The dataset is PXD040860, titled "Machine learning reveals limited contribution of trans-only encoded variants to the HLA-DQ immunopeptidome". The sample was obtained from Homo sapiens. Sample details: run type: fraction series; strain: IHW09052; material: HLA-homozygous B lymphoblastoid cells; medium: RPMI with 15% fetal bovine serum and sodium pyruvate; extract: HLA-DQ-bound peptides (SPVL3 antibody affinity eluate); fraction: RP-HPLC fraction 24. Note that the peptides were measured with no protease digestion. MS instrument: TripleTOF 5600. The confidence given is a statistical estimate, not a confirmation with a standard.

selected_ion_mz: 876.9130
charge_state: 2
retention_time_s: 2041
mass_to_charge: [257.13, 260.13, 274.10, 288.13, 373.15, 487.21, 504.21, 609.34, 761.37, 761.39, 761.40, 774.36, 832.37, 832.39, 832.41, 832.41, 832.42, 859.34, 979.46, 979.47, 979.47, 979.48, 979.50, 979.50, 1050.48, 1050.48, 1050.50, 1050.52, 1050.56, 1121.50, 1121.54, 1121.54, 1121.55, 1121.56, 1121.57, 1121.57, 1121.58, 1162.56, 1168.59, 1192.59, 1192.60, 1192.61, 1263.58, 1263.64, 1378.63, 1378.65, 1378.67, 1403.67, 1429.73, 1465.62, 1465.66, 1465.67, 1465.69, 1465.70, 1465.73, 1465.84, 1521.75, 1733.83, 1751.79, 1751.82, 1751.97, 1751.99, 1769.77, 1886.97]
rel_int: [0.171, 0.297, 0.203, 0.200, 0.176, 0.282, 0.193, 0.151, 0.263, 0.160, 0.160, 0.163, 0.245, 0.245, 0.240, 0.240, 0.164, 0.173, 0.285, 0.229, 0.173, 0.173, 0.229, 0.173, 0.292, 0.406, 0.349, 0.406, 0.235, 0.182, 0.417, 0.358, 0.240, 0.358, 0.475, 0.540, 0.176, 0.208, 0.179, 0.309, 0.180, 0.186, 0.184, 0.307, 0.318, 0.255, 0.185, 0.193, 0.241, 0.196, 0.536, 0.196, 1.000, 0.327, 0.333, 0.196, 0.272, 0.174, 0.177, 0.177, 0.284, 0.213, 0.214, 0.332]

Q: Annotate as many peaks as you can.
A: y7 = 761.39, y8 +A = 832.41, y9 +F = 979.48, y10 +A = 1050.52, y11 +A = 1121.56, y12 +A = 1192.60, y13 +A = 1263.64, y14 +D = 1378.65, y15 +S = 1465.69, b2 +TW = 288.13, b12 = 1162.56, b16(2+) = 832.39, y4-NH3 = 487.21, internal-SDA = 274.10

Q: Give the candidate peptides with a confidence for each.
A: TWSDAAAAFAGLSREEA
ID confidence: 99%

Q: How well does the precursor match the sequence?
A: Error in ppm: 0.0 (calculated m/z 876.9130).

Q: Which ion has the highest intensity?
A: Peak m/z 1465.69 -> y15: the last 15 residues (SDAAAAFAGLSREEA), charge 1+.

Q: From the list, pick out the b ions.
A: b2, b12 and b16.